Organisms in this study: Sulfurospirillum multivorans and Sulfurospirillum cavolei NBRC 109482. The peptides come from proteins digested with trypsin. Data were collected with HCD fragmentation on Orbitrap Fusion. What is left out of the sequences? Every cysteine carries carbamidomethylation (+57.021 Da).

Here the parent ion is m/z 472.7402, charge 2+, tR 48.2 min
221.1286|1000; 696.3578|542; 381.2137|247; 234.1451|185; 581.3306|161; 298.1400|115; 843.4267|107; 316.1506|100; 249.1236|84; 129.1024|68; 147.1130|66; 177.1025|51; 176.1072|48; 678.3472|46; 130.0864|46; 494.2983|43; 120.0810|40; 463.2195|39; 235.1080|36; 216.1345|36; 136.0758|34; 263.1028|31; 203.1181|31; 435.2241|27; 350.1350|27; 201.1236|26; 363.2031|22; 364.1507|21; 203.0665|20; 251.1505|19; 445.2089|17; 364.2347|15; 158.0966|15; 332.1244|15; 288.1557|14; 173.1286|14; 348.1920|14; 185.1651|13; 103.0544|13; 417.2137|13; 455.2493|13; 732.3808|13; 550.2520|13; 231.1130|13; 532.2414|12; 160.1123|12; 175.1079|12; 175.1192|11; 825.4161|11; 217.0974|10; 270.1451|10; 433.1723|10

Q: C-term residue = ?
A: Lysine, i.e. K.

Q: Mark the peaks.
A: 147.1130 [y1]; 234.1451 [y2]; 381.2137 [y3]; 494.2983 [y4]; 581.3306 [y5]; 696.3578 [y6]; 843.4267 [y7]; 249.1236 [b2]; 364.1507 [b3]; 129.1024 [y1-H2O]; 130.0864 [y1-NH3]; 216.1345 [y2-H2O]; 363.2031 [y3-H2O]; 678.3472 [y6-H2O]; 825.4161 [y7-H2O]; 231.1130 [b2-H2O]; 433.1723 [b4-H2O]; 221.1286 [a2]; 173.1286 [int. SI-CO]; 201.1236 [int. SI]; 203.0665 [int. DS]; 217.0974 [int. FS-H2O]; 235.1080 [int. FS]; 263.1028 [int. FD]; 298.1400 [int. DSI-H2O]; 316.1506 [int. DSI]; 332.1244 [int. FDS-H2O]; 348.1920 [int. SIF]; 350.1350 [int. FDS]; 435.2241 [int. SIFS]; 463.2195 [int. FDSI]; 120.0810 [immonium F]

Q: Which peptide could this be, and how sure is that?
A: TFDSIFSK
Reliability: 0.99

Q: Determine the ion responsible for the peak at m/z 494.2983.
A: m/z 494.2983 is due to y4, that is, the last 4 residues (IFSK), charge 1+.